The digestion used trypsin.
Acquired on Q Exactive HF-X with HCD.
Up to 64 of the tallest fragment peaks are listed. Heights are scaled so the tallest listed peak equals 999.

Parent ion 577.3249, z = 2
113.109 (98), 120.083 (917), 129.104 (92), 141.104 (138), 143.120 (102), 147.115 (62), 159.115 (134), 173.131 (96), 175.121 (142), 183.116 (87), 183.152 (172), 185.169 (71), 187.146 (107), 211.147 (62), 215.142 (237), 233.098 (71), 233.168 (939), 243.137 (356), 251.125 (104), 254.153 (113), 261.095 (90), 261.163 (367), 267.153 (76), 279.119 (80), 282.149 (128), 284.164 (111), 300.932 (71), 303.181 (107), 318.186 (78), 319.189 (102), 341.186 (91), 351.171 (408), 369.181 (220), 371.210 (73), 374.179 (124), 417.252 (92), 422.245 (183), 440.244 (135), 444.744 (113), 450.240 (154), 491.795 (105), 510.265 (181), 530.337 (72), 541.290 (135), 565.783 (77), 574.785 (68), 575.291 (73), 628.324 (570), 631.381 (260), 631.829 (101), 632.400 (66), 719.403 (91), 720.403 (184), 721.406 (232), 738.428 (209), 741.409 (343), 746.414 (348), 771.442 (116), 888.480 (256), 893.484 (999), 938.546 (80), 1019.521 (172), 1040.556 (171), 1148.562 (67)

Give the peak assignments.
immonium F at 120.083, y1 at 175.121, a2 at 233.168, b2 at 261.163, y3 at 417.252, y4 at 530.337, y5 at 631.381, y6 at 746.414, y7 at 893.484, y8 at 1040.556

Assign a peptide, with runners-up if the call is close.
  LFFDTLLER (high, 99%)

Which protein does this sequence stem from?
ABC transporter permease/substrate-binding protein (RAK27_00120, A0AAW9JP06, Carnobacterium maltaromaticum), residues 3 to 11.

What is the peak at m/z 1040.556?
That's y8 at m/z 1040.556, in other words the last 8 residues (FFDTLLER), charge 1+.